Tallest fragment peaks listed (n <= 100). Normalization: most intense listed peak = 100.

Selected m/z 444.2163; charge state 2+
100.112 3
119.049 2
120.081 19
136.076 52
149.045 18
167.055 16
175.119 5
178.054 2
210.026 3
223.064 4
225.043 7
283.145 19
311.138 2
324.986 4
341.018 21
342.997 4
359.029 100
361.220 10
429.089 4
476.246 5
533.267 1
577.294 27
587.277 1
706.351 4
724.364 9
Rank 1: YFTDSVR
Estimated confidence: 0.99
Other contenders: none
Elemental formula: C40H58N10O13; Calculated monoisotopic mass: 886.4185 Da; Precursor mass error: -0.5 ppm; Bonds covered: 5 of 6; Neutral mass: 886.418 Da; Order not shown by the fragments: S5-V6
Peak annotations: imm. F = 120.081, imm. Y = 136.076, y1 = 175.119, a2 = 283.145, b2 = 311.138, y3 = 361.220, y4 = 476.246, y5 = 577.294, y6-H2O = 706.351, y6 = 724.364

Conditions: Protein cleavage by trypsin. Analysis was carried out on Orbitrap Fusion. Peaks come from MaxQuant's processed lists, in which most multiply charged fragments are given as 1+.